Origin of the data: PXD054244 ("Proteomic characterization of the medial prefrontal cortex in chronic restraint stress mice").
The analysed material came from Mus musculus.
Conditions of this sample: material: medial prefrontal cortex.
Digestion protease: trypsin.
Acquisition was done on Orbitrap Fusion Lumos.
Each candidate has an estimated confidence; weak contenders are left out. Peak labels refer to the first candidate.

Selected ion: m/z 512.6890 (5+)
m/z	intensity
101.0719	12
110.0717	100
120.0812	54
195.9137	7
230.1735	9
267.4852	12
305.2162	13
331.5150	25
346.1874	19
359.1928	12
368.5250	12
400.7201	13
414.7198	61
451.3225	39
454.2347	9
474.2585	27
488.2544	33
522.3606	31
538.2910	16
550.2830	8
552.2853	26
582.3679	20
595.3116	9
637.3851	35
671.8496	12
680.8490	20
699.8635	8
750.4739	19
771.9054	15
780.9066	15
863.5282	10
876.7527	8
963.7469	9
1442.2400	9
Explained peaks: y1 451.3225; y2 522.3606; b3^2+ 346.1874; b4^2+ 414.7198; b5^2+ 488.2544; b6^2+ 552.2853; b6^3+ 368.5250; b9^2+ 680.8490; b9^3+ 454.2347; b11^2+ 780.9066; b9-H2O^2+ 671.8496; b11-H2O^2+ 771.9054; Q immonium 101.0719; H immonium 110.0717; F immonium 120.0812; tag ion 305.2162
Leading candidate: [TMTpro]-DRDHFQLGSLSHLLNAK[TMTpro] (fairly high)
Modified residues: a TMTpro tag on the N-terminus and a TMTpro tag on K17; Chemical formula: C101[13C]14H185N29[15N]4O32; Calculated monoisotopic mass: 2558.4214 Da; Share of listed intensity explained: 65%; Backbone bonds with an ion: 8 of 16; Protein match: AP-3 complex subunit beta-2 (Ap3b2, Q9JME5); Protein's organism: Mus musculus; Measured neutral mass: 2558.409 Da; Stretches of unproven order: D1-D3, L7-S9, L10-S11, H12-N15